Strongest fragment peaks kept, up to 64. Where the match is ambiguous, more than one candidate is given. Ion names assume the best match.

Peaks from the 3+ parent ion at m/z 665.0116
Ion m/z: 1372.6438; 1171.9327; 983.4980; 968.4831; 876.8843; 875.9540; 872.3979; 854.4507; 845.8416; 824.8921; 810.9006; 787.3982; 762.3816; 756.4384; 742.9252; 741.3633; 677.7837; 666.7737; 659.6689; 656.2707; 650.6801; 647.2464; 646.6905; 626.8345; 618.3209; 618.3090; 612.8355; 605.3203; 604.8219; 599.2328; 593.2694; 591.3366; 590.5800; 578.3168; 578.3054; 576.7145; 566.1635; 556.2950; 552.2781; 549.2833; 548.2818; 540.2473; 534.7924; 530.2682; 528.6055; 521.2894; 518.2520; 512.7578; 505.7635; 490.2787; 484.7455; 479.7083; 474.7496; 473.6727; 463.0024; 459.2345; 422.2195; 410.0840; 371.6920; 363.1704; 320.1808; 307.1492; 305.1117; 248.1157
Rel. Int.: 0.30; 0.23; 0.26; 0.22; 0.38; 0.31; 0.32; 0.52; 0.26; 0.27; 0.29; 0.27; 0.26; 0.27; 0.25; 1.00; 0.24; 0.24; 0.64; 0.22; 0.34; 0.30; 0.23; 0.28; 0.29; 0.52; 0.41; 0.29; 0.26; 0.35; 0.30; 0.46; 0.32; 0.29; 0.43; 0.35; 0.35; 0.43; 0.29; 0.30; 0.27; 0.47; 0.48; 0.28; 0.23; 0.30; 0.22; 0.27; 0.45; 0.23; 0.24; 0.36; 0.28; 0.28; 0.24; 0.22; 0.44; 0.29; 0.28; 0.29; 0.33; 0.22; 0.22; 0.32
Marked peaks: 422.2195 is y4 | 521.2894 is y5 +V | 578.3168 is y6 +G | 741.3633 is y7 +Y | 854.4507 is y8 +I | 983.4980 is y9 +E | 1372.6438 is y12 +PYE | 875.9540 is y15++ +HLK | 505.7635 is b8++ | 626.8345 is b10++ +EI | 363.1704 is b3-NH3 | 618.3209 is b10-NH3++
Candidate: K[Carbamyl]AHLKPYEEIYGVSSTK
Conf.: 55%
Also possible: KAHLK[Carbamyl]PYEEIYGVSSTK (20%); [Carbamyl]-KAHLKPYEEIYGVSSTK (10%)
Observed mass: 1992.013 Da

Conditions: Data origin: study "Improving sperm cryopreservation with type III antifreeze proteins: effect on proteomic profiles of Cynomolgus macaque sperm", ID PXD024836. The sample: organism: Macaca fascicularis; material: sperm. Digested with trypsin. MS instrument: timsTOF Pro.